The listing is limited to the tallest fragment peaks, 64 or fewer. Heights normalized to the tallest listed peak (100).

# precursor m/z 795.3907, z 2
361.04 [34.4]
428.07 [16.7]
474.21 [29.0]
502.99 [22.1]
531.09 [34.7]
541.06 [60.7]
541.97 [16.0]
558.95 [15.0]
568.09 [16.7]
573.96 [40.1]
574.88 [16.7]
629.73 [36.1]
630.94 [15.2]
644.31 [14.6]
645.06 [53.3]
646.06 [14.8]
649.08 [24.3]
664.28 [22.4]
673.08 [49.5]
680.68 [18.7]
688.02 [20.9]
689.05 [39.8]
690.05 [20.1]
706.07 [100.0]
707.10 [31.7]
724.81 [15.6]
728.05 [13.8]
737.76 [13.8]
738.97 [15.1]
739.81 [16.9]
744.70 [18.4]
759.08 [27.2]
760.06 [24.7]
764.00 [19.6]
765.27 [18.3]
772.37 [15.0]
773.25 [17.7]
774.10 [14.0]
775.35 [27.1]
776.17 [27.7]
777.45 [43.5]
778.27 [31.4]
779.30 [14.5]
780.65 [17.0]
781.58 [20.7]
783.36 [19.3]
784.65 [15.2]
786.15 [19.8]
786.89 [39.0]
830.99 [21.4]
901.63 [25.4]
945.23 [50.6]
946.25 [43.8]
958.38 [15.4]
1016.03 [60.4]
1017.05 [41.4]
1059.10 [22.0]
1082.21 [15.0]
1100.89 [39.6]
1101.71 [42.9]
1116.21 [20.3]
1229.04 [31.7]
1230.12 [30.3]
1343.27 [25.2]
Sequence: [Acetyl]-AEMEAAGEDLGLLTK
Confidence in the match: firm, 99%
Lower-ranked matches: nothing close
Mods: acetylation on the N-terminus
Chemical formula: C67H112N16O26S
Explained intensity: 25%
Bond coverage: 9 of 14
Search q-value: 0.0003
Neutral mass: 1588.767 Da
Residues the ladder does not order: E2-E4, G7-E8, L13-K15
Fragment annotation: 645.06 is b6, 945.23 is y9, 573.96 is b5, 531.09 is y5, 361.04 is y3, 474.21 is y4, 759.08 is y7, 502.99 is b4, 1059.10 is b10, 830.99 is b8, 1116.21 is b11, 786.15 is precursor-H2O(2+), 574.88 is b5+i, 738.97 is y14(2+), 646.06 is b6+i, 644.31 is y6

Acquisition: Protease for the digest: trypsin. Fragmentation = CID. Fragment m/z values are accurate only to about 0.5.